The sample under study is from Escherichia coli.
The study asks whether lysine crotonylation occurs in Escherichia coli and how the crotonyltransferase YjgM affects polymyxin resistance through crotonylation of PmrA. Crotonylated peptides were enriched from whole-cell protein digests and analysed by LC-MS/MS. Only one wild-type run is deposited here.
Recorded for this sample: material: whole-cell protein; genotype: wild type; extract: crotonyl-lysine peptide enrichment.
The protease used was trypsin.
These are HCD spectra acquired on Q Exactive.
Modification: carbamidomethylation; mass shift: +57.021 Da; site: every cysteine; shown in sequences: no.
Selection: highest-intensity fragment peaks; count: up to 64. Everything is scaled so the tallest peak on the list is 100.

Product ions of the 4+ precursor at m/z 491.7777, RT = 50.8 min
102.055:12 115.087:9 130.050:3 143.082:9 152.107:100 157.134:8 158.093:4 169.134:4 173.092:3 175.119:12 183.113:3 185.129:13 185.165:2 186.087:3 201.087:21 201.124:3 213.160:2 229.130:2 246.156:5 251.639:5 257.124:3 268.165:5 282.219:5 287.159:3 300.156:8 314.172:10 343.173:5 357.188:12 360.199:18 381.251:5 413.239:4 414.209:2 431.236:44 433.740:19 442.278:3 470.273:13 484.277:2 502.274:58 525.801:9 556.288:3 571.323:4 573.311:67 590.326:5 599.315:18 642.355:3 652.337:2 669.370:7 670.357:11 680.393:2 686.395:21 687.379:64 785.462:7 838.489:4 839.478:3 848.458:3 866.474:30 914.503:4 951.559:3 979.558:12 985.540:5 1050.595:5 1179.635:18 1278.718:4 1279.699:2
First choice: RAELEAK[Crotonyl]LAEVLAAANAR (0.99)
Molecular formula: C85H146N26O27
Precursor mass error: -1.7 ppm
Explained intensity: 74%
Bond coverage: 15 of 17
Species: Escherichia coli
Stretches of unproven order: R1-E3
Matched peaks:
y6 573.311
y5 502.274
y4 431.236
b7 866.474
y7 686.395
AE internal 201.087
b7^2+ 433.740
b5 599.315
b10 1179.635
y3 360.199
LA internal 185.129
b4 470.273
y1 175.119
b8 979.558
imm. E 102.055
b3 357.188
b6 670.357
AEL internal 314.172
b9^2+ 525.801
AA-28 internal 115.087
AA internal 143.082
LA-28 internal 157.134
AEV internal 300.156
y8 785.462
y7-17 669.370
AK[Crotonyl]L internal 381.251
b9 1050.595
y10 985.540
y3-17 343.173
y5^2+ 251.639
AK[Crotonyl] internal 268.165
b10^2+ 590.326
y2 246.156
LAEV internal 413.239
y1-17 158.093
y9 914.503
a5 571.323
b7-18 848.458
AE-28 internal 173.092
AN internal 186.087
a8 951.559
a4 442.278
a6 642.355
y6^2+ 287.159
AAN internal 257.124
y6-17 556.288
y4-17 414.209
y2-17 229.130
VL-28 internal 185.165
b6-18 652.337
VL internal 213.160